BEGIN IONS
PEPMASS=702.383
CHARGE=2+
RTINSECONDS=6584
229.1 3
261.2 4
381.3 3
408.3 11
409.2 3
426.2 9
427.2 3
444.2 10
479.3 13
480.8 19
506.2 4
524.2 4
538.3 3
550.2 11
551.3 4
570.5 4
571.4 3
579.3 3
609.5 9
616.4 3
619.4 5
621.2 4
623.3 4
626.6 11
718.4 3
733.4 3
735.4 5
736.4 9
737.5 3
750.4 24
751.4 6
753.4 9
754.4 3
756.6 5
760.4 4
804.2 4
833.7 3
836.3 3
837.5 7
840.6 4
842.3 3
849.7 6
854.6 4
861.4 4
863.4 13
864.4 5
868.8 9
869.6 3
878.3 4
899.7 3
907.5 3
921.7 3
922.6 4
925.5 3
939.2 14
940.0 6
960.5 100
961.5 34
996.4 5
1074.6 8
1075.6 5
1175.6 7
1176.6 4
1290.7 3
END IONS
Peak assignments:
- y2 +NK, 261.2
- y3 +F, 408.3
- y4 +A, 479.3
- y5 +A, 550.2
- y7 +VT, 750.4
- y8 +I, 863.4
- y9 +P, 960.5
- y9²⁺, 480.8
- y10 +N, 1074.6
- y11 +T, 1175.6
- y12 +D, 1290.7
- b2 +ID, 229.1
- b4 +TN, 444.2
- b7 +PIV, 753.4
- b9 +TA, 925.5
- b10 +A, 996.4
- y7-NH3, 733.4
- b4-H2O, 426.2
- b5-NH3, 524.2
- b7-H2O, 735.4
- b7-NH3, 736.4
- b8-NH3, 837.5
- b9-H2O, 907.5
- y3 M+1, 409.2
- y5 M+1, 551.3
- b7-NH3 M+1, 737.5
- y7 M+1, 751.4
- b7 M+1, 754.4
- y8 M+1, 864.4
- y9 M+1, 961.5
- y10 M+1, 1075.6
- y11 M+1, 1176.6
Leading candidate: IDTNPIVTAAFNK
How sure: 0.99
Calculated mass: 1402.7456 Da; Matched intensity: 70%; Species: Bdellovibrio bacteriovorus; Neutral mass: 1402.751 Da

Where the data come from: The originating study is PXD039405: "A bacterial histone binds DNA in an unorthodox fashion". Recorded for this sample: organism: Bdellovibrio bacteriovorus; material: cells; extract: sucrose gradient top fraction (soluble cytosolic proteins); method: LTQ Orbitrap Velos, CID, 120 min stepped gradient. Digestion enzyme: trypsin. Fragmentation method: CID. Fragment tolerance: 0.5 m/z.